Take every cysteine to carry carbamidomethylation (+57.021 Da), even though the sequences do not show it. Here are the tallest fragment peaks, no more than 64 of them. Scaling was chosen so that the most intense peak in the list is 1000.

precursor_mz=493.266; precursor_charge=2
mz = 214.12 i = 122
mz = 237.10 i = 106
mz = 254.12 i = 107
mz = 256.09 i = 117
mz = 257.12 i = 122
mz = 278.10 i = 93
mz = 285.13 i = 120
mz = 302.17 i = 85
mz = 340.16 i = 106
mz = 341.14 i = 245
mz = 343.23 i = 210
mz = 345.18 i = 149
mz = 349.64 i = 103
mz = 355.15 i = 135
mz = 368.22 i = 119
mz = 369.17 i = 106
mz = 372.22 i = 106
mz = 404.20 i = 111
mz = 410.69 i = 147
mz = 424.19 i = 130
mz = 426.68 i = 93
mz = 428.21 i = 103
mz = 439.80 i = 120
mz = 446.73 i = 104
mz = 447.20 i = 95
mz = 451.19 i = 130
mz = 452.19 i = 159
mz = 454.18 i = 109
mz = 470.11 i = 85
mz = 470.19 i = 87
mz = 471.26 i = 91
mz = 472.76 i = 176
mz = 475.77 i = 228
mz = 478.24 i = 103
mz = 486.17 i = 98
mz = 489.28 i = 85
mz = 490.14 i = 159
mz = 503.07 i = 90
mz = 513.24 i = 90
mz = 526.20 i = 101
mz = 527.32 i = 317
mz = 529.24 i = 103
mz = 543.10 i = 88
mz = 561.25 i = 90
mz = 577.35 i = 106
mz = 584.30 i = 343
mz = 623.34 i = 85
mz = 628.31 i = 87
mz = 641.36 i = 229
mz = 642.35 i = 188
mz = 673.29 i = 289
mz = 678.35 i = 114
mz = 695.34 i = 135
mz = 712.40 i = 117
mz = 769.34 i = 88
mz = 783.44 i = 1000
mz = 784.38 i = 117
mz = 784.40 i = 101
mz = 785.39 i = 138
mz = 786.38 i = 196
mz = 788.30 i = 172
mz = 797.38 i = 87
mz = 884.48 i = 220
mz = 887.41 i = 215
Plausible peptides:
1. TTAANPSPVK - confident, 99%
Elemental formula: C42H72N12O15; Share of listed intensity explained: 25%; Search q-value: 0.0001; Protein: Uncharacterized protein (CCNA_02922, A0A0H3CBU9); Taxon: Caulobacter vibrioides; Order taken from the database: P6-S7, P8-K10
Peaks accounted for:
mz = 214.12 i = 122 assignment = unknown
mz = 237.10 i = 106 assignment = unknown
mz = 254.12 i = 107 assignment = unknown
mz = 256.09 i = 117 assignment = unknown
mz = 257.12 i = 122 assignment = internal AAN
mz = 278.10 i = 93 assignment = unknown
mz = 285.13 i = 120 assignment = unknown
mz = 302.17 i = 85 assignment = unknown
mz = 340.16 i = 106 assignment = unknown
mz = 341.14 i = 245 assignment = unknown
mz = 343.23 i = 210 assignment = y3+
mz = 345.18 i = 149 assignment = b4+
mz = 349.64 i = 103 assignment = unknown
mz = 355.15 i = 135 assignment = unknown
mz = 368.22 i = 119 assignment = unknown
mz = 369.17 i = 106 assignment = unknown
mz = 372.22 i = 106 assignment = unknown
mz = 404.20 i = 111 assignment = unknown
mz = 410.69 i = 147 assignment = unknown
mz = 424.19 i = 130 assignment = unknown
mz = 426.68 i = 93 assignment = unknown
mz = 428.21 i = 103 assignment = unknown
mz = 439.80 i = 120 assignment = unknown
mz = 446.73 i = 104 assignment = unknown
mz = 447.20 i = 95 assignment = unknown
mz = 451.19 i = 130 assignment = unknown
mz = 452.19 i = 159 assignment = unknown
mz = 454.18 i = 109 assignment = unknown
mz = 470.11 i = 85 assignment = unknown
mz = 470.19 i = 87 assignment = unknown
mz = 471.26 i = 91 assignment = unknown
mz = 472.76 i = 176 assignment = unknown
mz = 475.77 i = 228 assignment = unknown
mz = 478.24 i = 103 assignment = unknown
mz = 486.17 i = 98 assignment = unknown
mz = 489.28 i = 85 assignment = unknown
mz = 490.14 i = 159 assignment = unknown
mz = 503.07 i = 90 assignment = unknown
mz = 513.24 i = 90 assignment = unknown
mz = 526.20 i = 101 assignment = unknown
mz = 527.32 i = 317 assignment = y5+
mz = 529.24 i = 103 assignment = unknown
mz = 543.10 i = 88 assignment = unknown
mz = 561.25 i = 90 assignment = unknown
mz = 577.35 i = 106 assignment = unknown
mz = 584.30 i = 343 assignment = unknown
mz = 623.34 i = 85 assignment = unknown
mz = 628.31 i = 87 assignment = unknown
mz = 641.36 i = 229 assignment = y6+
mz = 642.35 i = 188 assignment = unknown
mz = 673.29 i = 289 assignment = unknown
mz = 678.35 i = 114 assignment = unknown
mz = 695.34 i = 135 assignment = unknown
mz = 712.40 i = 117 assignment = y7+
mz = 769.34 i = 88 assignment = unknown
mz = 783.44 i = 1000 assignment = y8+
mz = 784.38 i = 117 assignment = unknown
mz = 784.40 i = 101 assignment = unknown
mz = 785.39 i = 138 assignment = unknown
mz = 786.38 i = 196 assignment = unknown
mz = 788.30 i = 172 assignment = unknown
mz = 797.38 i = 87 assignment = unknown
mz = 884.48 i = 220 assignment = y9+
mz = 887.41 i = 215 assignment = unknown

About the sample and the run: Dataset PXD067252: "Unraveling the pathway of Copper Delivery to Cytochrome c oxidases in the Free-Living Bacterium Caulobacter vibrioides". Organism: Caulobacter vibrioides NA1000. Sample details: strain: NA1000; material: whole cells. Protein digestion was performed with trypsin. Instrument | timsTOF Pro.